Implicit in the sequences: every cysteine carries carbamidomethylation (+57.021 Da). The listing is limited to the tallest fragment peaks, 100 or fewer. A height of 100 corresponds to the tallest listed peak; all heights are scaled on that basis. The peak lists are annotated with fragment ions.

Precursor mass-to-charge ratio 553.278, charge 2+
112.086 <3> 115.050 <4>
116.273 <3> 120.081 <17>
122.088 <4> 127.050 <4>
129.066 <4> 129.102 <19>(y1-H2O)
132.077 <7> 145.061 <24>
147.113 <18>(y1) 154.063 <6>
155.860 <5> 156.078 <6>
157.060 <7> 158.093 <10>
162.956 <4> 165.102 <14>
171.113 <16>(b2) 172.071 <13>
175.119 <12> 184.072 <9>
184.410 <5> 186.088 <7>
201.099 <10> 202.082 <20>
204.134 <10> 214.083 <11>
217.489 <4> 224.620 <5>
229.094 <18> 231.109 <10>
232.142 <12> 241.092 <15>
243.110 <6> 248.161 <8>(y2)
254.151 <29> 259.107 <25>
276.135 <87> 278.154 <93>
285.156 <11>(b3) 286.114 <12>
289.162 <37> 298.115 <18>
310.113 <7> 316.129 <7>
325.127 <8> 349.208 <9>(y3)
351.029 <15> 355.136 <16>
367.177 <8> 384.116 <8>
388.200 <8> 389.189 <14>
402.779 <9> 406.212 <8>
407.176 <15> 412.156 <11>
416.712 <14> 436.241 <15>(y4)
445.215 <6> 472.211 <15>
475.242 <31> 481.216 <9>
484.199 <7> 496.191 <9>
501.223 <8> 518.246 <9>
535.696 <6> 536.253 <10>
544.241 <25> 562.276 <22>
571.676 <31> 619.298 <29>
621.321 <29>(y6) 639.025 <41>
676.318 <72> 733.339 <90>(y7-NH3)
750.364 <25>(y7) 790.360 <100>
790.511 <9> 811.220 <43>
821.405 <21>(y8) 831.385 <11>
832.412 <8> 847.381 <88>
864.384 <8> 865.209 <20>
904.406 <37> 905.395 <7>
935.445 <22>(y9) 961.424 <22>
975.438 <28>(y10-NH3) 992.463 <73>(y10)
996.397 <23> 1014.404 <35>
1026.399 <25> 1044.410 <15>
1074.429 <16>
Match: IGNAENASTTK (very strong, 99%)
Matched intensity: 20%
Backbone bonds with an ion: 9 of 10
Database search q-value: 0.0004
Source protein: E3 ubiquitin-protein ligase RBBP6 (Rbbp6, P97868)
Position in protein: 1220-1230

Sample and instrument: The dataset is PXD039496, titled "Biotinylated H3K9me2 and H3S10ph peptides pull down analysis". The sample was sourced from Mus musculus. Conditions of this sample: strain: EGFP-SSC cell line; material: spermatogonial stem cell lysate; treatment: H3S10ph peptide bait; time: 48 h differentiation co-culture; extract: biotin-streptavidin peptide pull-down, on-bead digest. Enzyme used for proteolysis: trypsin. Instrument for these spectra: Orbitrap Fusion Lumos. Where isotope peaks gave a fragment's charge, it was converted to its singly charged m/z.